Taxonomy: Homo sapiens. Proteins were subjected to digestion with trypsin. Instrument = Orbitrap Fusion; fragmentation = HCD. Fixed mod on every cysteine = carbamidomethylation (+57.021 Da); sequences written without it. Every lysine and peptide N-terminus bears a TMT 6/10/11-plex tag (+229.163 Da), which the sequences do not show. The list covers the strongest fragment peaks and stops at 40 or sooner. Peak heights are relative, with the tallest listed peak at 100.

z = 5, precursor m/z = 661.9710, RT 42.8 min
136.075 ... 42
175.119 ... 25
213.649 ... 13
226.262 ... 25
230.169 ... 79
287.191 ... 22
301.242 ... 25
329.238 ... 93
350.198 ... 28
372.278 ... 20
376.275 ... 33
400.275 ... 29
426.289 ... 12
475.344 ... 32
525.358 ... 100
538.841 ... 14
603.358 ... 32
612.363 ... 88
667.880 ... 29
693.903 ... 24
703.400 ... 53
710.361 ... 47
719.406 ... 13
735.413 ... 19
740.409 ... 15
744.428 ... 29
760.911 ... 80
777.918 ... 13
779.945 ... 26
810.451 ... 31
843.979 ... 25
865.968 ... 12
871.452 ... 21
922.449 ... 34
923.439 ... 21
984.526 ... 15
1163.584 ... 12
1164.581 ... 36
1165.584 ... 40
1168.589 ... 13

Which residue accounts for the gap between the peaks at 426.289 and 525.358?
The spacing of 99.069 matches valine (V), whose residue mass is 99.068.

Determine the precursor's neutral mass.
Take the m/z, subtract 1.00728, multiply what remains by 5, and you get 3304.819 Da.

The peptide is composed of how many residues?
The peptide has 21 residues.

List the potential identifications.
VPVPEDKYTAQVDAEEKEDVK - 99%

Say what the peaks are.
136.075 is Y immonium | 230.169 is cleaved tag | 301.242 is a1 | 329.238 is b1 | 376.275 is y1 | 426.289 is b2 | 475.344 is y2 | 525.358 is b3 | 538.841 is y5++ | 603.358 is y6++ | 667.880 is y7++ | 693.903 is b8++ | 703.400 is y8++ | 719.406 is y4 | 744.428 is b9++ | 760.911 is y9++ | 779.945 is b10++ | 810.451 is y10++ | 843.979 is b11++ | 865.968 is y11-NH3++

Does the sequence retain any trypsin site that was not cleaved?
Total missed: 2 (after K7 and K17).

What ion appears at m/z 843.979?
Identity of m/z 843.979: b11++ - the first 11 residues (VPVPEDKYTAQ), charge 2+.

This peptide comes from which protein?
ATP synthase peripheral stalk subunit d, mitochondrial (ATP5PD, O75947), residues 79 to 99.